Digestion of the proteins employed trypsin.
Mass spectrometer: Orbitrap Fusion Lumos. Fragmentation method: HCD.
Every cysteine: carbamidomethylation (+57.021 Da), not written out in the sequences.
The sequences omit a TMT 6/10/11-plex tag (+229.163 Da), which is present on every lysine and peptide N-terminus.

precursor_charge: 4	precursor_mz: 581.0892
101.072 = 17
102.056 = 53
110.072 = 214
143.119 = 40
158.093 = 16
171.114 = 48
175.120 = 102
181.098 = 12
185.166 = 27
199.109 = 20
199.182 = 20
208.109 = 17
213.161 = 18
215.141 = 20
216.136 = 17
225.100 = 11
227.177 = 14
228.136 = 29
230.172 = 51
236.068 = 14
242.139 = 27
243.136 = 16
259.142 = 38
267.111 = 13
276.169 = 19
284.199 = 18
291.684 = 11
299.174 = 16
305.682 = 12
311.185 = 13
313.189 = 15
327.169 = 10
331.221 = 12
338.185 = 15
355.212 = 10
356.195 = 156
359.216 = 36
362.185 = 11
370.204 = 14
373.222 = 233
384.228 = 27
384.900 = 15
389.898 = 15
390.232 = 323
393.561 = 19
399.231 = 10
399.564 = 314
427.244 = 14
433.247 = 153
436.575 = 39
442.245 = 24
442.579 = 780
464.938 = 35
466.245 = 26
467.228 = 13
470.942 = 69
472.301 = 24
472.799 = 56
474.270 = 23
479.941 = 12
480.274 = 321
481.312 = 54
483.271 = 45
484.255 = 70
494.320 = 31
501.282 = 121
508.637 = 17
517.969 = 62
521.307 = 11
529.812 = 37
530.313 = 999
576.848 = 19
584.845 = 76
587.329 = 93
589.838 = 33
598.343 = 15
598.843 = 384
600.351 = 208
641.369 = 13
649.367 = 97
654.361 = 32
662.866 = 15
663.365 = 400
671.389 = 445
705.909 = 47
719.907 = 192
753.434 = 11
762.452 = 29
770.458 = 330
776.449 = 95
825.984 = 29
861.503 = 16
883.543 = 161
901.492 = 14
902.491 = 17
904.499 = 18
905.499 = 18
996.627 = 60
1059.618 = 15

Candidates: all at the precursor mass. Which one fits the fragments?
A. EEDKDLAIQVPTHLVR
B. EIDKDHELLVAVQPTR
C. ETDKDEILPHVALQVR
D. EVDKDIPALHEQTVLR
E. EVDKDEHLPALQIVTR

Candidate B.

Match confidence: confident, 99%
Ions assigned:
  101.072 Q immonium
  102.056 E immonium
  110.072 H immonium
  143.119 internal-VA-CO
  158.093 y(1)-NH3
  171.114 internal-VA
  175.120 y(1)
  181.098 internal-PT-H2O
  185.166 internal-LV-CO
  199.109 internal-PT
  199.182 internal-LL-CO
  213.161 internal-LV
  215.141 internal-EL-CO
  227.177 internal-LL
  228.136 internal-VQ
  230.172 whole tag
  242.139 y(4)-H2O++
  243.136 internal-EL
  259.142 y(2)-NH3
  267.111 internal-HE
  276.169 y(2)
  284.199 internal-LVA
  299.174 internal-AVQ
  327.169 internal-QPT
  331.221 a(1)
  355.212 y(3)-H2O
  356.195 y(3)-NH3
  359.216 b(1)
  373.222 y(3)
  399.564 b(6)+++
  442.579 b(7)+++
  472.301 b(2)
  472.799 b(4)++
  480.274 b(8)+++
  483.271 y(4)-H2O
  484.255 y(4)-NH3
  501.282 y(4)
  517.969 b(9)+++
  521.307 b(5)-H2O++
  530.313 b(5)++
  587.329 b(3)
  589.838 b(6)-H2O++
  598.843 b(6)++
  600.351 y(5)
  654.361 y(6)-NH3
  663.365 b(7)++
  671.389 y(6)
  719.907 b(8)++
  753.434 y(7)-NH3
  770.458 y(7)
  776.449 b(9)++
  825.984 b(10)++
  861.503 b(11)++
  883.543 y(8)
  996.627 y(9)
  1059.618 b(5)